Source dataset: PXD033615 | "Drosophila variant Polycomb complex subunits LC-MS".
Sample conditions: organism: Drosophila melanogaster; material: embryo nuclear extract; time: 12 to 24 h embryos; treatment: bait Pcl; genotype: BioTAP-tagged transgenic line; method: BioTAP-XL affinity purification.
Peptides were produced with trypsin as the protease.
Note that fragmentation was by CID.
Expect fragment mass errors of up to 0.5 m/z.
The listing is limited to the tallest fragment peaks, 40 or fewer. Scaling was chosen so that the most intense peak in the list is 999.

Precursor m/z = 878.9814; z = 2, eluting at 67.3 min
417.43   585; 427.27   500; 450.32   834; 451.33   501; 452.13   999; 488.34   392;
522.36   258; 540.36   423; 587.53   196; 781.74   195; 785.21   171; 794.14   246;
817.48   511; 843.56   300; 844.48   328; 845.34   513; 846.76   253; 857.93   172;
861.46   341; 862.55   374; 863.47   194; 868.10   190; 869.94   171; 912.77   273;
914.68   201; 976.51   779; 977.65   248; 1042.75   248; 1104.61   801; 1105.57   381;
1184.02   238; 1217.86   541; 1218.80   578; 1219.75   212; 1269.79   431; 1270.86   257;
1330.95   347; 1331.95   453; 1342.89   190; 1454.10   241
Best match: IEAILLQMEEVAIER
Assignment confidence: 0.99
Modifications: none
Formula: C77H133N19O25S
Precursor mass error: +2.4 ppm
Backbone bonds with an ion: 9 of 14
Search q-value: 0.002
Observed mass: 1755.948 Da
Residues the ladder does not order: I1-I4, E14-R15
Fragment assignments: 417.43 = y3; 427.27 = b4; 488.34 = y4; 522.36 = b5-18; 540.36 = b5; 587.53 = y5; 781.74 = b7; 845.34 = y7; 869.94 = precursor-18^2; 912.77 = b8; 976.51 = y8; 977.65 = y8 13C; 1104.61 = y9; 1105.57 = y9 13C; 1217.86 = y10; 1269.79 = b11; 1270.86 = b11 13C; 1330.95 = y11; 1454.10 = b13